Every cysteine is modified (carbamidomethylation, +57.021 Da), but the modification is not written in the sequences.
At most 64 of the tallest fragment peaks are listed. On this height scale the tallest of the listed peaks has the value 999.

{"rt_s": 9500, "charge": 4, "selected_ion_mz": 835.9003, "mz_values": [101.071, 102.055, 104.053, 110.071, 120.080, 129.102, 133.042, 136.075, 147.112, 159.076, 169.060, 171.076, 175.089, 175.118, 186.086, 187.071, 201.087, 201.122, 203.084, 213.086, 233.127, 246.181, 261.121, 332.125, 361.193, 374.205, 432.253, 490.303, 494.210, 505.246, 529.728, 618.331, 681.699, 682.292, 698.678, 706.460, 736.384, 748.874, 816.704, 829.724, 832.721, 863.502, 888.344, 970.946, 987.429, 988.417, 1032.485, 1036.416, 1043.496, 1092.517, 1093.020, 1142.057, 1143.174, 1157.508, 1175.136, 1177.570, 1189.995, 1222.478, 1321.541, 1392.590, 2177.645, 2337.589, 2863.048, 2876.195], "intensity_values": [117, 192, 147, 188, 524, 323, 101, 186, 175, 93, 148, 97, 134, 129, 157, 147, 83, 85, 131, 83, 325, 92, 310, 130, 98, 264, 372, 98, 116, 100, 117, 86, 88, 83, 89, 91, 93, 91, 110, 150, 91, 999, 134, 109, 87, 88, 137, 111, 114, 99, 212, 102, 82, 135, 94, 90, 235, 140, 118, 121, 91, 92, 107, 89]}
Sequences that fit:
1) MAEGQGEGQVAVVEYRDEEDGEVPYLMLVK	high, 90%
Modifications: none; Error: +2.4 ppm; Explained intensity: 46%; Backbone bonds with an ion: 11 of 29
Fragment matches:
mz,ion
863.502,y7
432.253,y7++
129.102,y1-H2O
374.205,internal PYL
1189.995,b22++
1093.020,y18++ iso1
102.055,imm E
136.075,imm Y
147.112,y1
104.053,imm M
1157.508,b12
888.344,b9
175.089,a2
203.084,b2
332.125,b3
101.071,imm Q
1142.057,y19++
505.246,internal PYLM
1092.517,y18++
490.303,y4
246.181,y2
1177.570,y20++
618.331,internal PYLML

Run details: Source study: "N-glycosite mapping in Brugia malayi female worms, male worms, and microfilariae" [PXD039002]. The sample originates from Brugia malayi. The sample: material: whole worms; time: adult male; treatment: PNGase F deglycosylation in 18O water; extract: total tryptic peptides (no enrichment). Cleaved with trypsin. Mass spectrometer: Q Exactive.